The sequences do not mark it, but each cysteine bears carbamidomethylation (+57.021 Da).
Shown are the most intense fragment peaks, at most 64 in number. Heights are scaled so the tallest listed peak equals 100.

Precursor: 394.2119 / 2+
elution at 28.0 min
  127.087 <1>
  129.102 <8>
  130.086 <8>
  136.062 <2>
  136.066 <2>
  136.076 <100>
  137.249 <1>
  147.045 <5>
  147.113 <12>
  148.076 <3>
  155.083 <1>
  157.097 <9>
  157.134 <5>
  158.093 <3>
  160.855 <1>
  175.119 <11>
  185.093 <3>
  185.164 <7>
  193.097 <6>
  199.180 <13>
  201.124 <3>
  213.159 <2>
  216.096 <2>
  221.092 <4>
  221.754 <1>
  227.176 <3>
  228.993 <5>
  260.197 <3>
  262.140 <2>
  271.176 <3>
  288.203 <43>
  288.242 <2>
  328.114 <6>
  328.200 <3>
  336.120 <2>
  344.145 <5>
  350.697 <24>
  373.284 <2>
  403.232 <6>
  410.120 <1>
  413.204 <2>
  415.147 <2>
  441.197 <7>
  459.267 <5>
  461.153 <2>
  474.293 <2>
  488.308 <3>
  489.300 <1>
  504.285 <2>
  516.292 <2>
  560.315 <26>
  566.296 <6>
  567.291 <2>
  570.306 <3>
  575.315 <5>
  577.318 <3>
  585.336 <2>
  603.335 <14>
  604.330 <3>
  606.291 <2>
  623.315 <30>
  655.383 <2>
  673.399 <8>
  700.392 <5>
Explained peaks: 147.113 -> y1 | 260.197 -> y2 | 373.284 -> y3 | 488.308 -> y4 | 603.335 -> y5 | 700.392 -> y6 | 350.697 -> y6(2+) | 185.093 -> b2 | 415.147 -> b4 | 129.102 -> y1-H2O | 130.086 -> y1-NH3 | 623.315 -> b6-H2O | 157.097 -> a2 | 328.114 -> internal PDD | 344.145 -> internal DDL | 441.197 -> internal PDDL
Matches:
- SPDDLIK (very strong)
Mods: none
Formula: C34H58N8O13
Calculated monoisotopic mass: 786.4123 Da
Share of listed intensity explained: 30%
Bonds covered: 6 of 6
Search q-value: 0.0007
Residues whose order the peaks leave open: none

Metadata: The sample: organism: Metallosphaera javensis and Candidatus Micrarchaeota ARM-1; material: whole cells; treatment: co-culture with symbiont ARM-1. The proteins underwent trypsin digestion. The instrument was Orbitrap Exploris 480, and the fragmentation method was HCD.